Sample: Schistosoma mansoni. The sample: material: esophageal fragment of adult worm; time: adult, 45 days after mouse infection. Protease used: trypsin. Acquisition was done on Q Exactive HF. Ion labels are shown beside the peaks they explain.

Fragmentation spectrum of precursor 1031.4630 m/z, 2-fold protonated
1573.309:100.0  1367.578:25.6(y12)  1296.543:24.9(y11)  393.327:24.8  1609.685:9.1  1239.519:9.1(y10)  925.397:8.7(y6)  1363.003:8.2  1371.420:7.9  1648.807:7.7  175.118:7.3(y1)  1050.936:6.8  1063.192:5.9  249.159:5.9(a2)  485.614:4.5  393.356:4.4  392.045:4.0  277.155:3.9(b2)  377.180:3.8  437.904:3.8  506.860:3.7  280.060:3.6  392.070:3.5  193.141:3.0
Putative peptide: YLLGTM(ox)AGGAADC(cam)QFWER
Reliability: 90%
Modifications: oxidation on M6 and carbamidomethylation on C13
Precursor mass error: +1.5 ppm
Bond coverage: 6 of 17
Precursor neutral mass: 2060.911 Da
Order not fixed by the main ion series: Y1-L2, L3-M6, G9-D12, C13-E17